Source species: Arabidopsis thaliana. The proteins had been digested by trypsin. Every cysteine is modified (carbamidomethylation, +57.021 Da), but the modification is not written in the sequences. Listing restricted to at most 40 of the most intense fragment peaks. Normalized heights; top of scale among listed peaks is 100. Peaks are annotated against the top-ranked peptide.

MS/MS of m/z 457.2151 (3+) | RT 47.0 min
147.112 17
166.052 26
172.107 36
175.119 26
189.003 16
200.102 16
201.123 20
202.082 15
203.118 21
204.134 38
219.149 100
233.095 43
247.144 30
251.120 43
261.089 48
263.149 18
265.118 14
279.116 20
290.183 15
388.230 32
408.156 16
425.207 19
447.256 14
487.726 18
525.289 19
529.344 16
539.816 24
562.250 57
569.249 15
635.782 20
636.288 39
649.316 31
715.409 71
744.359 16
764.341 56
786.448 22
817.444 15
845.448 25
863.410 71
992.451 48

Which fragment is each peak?
147.112 (y1 +K); 204.134 (y2 +G); 447.256 (y4 +KD); 649.316 (y6 +SD); 764.341 (y7 +D); 863.410 (y8 +V); 992.451 (y9 +E); 562.250 (y10++ +M); 635.782 (y11++ +F); 247.144 (b2 +VF); 487.726 (y9-H2O++); 219.149 (a2); 233.095 (internal ME-CO); 251.120 (internal FM-CO); 261.089 (internal ME); 279.116 (internal FM); 408.156 (internal FME)

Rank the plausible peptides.
VFMEVDSDKDGK (high, 99%)

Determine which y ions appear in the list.
y1, y2, y4, y6, y7, y8, y9, y10 and y11.